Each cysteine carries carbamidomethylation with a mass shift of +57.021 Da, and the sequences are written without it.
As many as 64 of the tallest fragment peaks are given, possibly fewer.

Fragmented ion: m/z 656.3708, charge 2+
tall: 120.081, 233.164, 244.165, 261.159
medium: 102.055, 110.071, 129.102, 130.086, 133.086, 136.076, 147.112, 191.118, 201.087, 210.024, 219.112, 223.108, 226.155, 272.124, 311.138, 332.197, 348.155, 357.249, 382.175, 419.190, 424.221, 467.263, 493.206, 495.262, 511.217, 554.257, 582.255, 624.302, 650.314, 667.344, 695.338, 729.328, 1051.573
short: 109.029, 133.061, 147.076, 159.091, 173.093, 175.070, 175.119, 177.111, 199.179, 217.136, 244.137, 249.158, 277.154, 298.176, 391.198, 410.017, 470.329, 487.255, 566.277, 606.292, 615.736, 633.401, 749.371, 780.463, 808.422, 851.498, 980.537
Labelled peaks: Imm-E at 102.055, Imm-F at 120.081, y1-H2O at 129.102, y1-NH3 at 130.086, Imm-Y at 136.076, y1 at 147.112, int AE-CO at 173.093, int FA-CO at 191.118, int AE at 201.087, int FA at 219.112, y2-H2O at 226.155, a2 at 233.164, y2 at 244.165, int YI-CO at 249.158, b2 at 261.159, int AEA at 272.124, int YI at 277.154, int FY at 311.138, b3 at 332.197, int FAE at 348.155, y3 at 357.249, int AFY at 382.175, int FAEA at 419.190, int FYI at 424.221, y4 at 470.329, int AFYI at 495.262, int EAFY at 511.217, y5 at 633.401, y6 at 780.463, y7 at 851.498, y8 at 980.537, y9 at 1051.573
Putative peptide: IFAEAFYIIPK (confidence 99%)
Molecular formula: C67H98N12O15 | Theoretical neutral mass: 1310.7275 Da | Error: -0.3 ppm | From protein: T-complex protein 1 subunit theta (PF3D7_0214000, O96220) | Position in protein: 437-447 | Taxon: Plasmodium falciparum

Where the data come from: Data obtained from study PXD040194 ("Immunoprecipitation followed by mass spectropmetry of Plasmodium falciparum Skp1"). The sample under study is from Plasmodium falciparum 3D7. The protease here was trypsin. The measurements used Q Exactive HF as the mass spectrometer and HCD for fragmentation.